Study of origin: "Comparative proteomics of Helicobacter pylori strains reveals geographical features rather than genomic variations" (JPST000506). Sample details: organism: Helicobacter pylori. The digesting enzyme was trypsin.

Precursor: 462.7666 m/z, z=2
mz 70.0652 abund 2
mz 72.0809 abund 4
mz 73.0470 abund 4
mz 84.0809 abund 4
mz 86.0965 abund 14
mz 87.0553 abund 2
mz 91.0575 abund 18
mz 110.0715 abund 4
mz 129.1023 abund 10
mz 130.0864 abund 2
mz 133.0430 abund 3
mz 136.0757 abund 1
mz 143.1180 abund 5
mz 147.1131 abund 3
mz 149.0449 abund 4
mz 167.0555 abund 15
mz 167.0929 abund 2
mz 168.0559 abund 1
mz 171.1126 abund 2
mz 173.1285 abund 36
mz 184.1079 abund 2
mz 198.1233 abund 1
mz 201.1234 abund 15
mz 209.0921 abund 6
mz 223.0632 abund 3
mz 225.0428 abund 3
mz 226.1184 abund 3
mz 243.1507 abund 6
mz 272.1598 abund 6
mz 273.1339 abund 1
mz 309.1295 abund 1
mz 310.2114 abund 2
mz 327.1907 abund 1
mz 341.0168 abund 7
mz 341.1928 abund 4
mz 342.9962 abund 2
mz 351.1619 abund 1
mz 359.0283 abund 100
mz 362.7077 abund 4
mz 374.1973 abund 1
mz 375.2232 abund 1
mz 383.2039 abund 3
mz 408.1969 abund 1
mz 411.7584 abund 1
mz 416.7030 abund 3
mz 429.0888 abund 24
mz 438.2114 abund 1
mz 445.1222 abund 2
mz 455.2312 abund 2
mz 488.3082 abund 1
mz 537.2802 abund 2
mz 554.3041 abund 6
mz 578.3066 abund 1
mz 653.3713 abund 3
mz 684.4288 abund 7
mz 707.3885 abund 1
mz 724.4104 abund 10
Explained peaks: 147.1131 = y1, 341.1928 = y2, 455.2312 = y3, 554.3041 = y4, 653.3713 = y5, 327.1907 = y5++, 724.4104 = y6, 362.7077 = y6++, 201.1234 = b2, 272.1598 = b3, 129.1023 = y1-H2O, 130.0864 = y1-NH3, 438.2114 = y3-NH3, 537.2802 = y4-NH3, 707.3885 = y6-NH3, 173.1285 = a2, 408.1969 = internal VNH[Carbamidomethyl], 72.0809 = imm V, 84.0809 = imm K-NH3, 86.0965 = imm L/I, 87.0553 = imm N, 110.0715 = imm H
Interpretation: SLAVVNH[Carbamidomethyl]K (prob. 90%)
Modified residues: carbamidomethylation on H7
Chemical formula: C40H69N13O12
Mass error: -0.2 ppm
Share of listed intensity explained: 36%
Bonds covered: 6 of 7
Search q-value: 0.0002
From protein: Fumarate hydratase class II (fumC, O25883)
Position in protein: 53-60
Stretches of unproven order: S1-L2